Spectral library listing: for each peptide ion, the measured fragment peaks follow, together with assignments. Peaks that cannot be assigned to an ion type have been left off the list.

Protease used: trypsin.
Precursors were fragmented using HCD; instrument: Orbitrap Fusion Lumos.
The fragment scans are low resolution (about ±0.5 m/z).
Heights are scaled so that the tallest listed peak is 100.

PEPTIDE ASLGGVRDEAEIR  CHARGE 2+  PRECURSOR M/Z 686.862
> 158.11 : 5 "y1-17"
> 175.08 : 26 "y1"
> 272.23 : 4 "b3"
> 288.20 : 77 "y2"
> 386.17 : 4 "b5"
> 457.38 : 2 "a6"
> 488.28 : 12 "y4"
> 489.31 : 4 "y4+i"
> 617.37 : 19 "y5"
> 618.29 : 3 "y5+i"
> 641.41 : 4 "b7"
> 678.14 : 44 "precursor-18^2"
> 714.36 : 3 "y6-18"
> 732.42 : 8 "y6"
> 733.43 : 5 "y6+i"
> 756.46 : 17 "b8"
> 757.49 : 5 "b8+i"
> 871.44 : 9 "y7-17"
> 872.41 : 3 "y7-17+i"
> 885.51 : 17 "b9"
> 886.59 : 3 "b9+i"
> 956.57 : 8 "b10"
> 970.59 : 2 "y8-17"
> 1027.54 : 9 "y9-17"
> 1028.55 : 4 "y9-17+i"
> 1057.61 : 19 "a11"
> 1067.48 : 5 "b11-18"
> 1084.58 : 30 "y10-17"
> 1085.59 : 100 "b11"
> 1086.53 : 47 "b11+i"
> 1170.65 : 5 "a12"
> 1198.68 : 18 "b12"
> 1199.60 : 9 "b12+i"
Conf.: very high